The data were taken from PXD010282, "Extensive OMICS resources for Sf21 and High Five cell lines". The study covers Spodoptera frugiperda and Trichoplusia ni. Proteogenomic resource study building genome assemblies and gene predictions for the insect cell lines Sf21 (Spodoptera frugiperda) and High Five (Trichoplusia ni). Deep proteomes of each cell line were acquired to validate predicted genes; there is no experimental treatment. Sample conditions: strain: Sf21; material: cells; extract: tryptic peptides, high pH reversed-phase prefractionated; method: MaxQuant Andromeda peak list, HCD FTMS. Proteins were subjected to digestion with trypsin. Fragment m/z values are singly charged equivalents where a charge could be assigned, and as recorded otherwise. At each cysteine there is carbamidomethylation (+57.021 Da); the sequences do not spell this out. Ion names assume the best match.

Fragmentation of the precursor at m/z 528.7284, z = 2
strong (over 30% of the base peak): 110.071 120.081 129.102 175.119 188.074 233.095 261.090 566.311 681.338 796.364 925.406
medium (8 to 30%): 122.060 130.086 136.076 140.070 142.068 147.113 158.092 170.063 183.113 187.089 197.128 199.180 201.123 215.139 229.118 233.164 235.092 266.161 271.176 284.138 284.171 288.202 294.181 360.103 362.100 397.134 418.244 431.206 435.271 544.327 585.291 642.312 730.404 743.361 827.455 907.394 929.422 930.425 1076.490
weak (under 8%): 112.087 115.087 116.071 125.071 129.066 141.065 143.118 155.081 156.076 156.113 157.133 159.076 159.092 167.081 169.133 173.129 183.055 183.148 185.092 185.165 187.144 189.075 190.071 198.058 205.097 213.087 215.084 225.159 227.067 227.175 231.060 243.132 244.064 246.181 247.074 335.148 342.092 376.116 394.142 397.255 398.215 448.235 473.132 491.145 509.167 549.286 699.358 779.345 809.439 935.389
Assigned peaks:
ion	m/z
Imm-R-NH3	112.087
Imm-F	120.081
y1-NH3	158.092
y1	175.119
int DD	231.060
a2	233.095
int DM	247.074
b2	261.090
y2-NH3	271.176
y2	288.202
int EDD-H2O	342.092
int EDD	360.103
int DDM	362.100
b3	376.116
int DMF	394.142
y3-NH3	418.244
y3	435.271
b4-H2O	473.132
b4	491.145
int DDMF	509.167
y4-NH3	549.286
y4	566.311
y5	681.338
y6-NH3	779.345
y6	796.364
y7-H2O	907.394
y7	925.406
Plausible peptides:
* MEDDMFLR (near certain)
PTMs: none; Molecular formula: C44H69N11O15S2; Calculated monoisotopic mass: 1055.4416 Da; Cleavages seen: 7 of 7; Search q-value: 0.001; Observed mass: 1055.442 Da; Order not shown by the fragments: none